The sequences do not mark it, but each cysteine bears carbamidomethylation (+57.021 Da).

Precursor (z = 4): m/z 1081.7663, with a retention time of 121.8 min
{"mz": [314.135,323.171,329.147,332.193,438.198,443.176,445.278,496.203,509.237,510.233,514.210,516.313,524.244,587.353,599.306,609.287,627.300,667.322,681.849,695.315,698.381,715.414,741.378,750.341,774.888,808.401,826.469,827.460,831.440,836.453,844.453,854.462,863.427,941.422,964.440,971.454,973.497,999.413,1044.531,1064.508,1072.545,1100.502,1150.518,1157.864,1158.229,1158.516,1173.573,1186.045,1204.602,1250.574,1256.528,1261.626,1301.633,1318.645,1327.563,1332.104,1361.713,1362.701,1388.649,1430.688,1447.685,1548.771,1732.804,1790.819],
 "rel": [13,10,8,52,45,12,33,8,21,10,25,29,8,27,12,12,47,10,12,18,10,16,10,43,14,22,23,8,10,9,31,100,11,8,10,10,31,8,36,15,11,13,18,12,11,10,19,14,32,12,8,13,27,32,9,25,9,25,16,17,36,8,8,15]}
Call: KVPDTEALPPQDAWLYEAGDSLHSCLEGAEAEEQAALGQK - near certain
Calculated mass: 4323.0278 Da; Mass error: +1.9 ppm; Matched intensity: 71%; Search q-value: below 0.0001; From protein: Lysine-rich nucleolar protein 1 (Knop1, Q9Z2Q2); Taxon: Mus musculus; Neutral mass: 4323.036 Da; Stretches of unproven order: K1-A7, P9-A13, G19-D20, S21-L22, S24-L26, G28-A29, G38-K40
Peak identities:
internal-PDT 314.135
internal-PPQ 323.171
internal-EQA 329.147
y3 332.193
internal-PPQD 438.198
internal-PDTE 443.176
y4 445.278
internal-PPQDA 509.237
y5 516.313
y6 587.353
internal-PDTEAL 627.300
b13^2 681.849
internal-PPQDAW 695.315
y7-NH3 698.381
y7 715.414
b7 741.378
b14^2 774.888
a8 826.469
b15^2 831.440
b8-H2O 836.453
y8 844.453
b8 854.462
y18^2 964.440
y9 973.497
y10 1044.531
y20^2 1064.508
y22^2 1150.518
y11 1173.573
y23^2 1186.045
y24^2 1250.574
y13 1301.633
y25^2 1332.104
b13 1362.701
y26^2 1388.649
y14 1430.688
b26^2 1447.685
b14 1548.771
y17 1790.819

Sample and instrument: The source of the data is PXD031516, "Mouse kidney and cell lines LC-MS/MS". This sample is of Mus musculus origin. Conditions of this sample: genotype: wild type. The digesting enzyme was trypsin. Note that fragmentation was by HCD.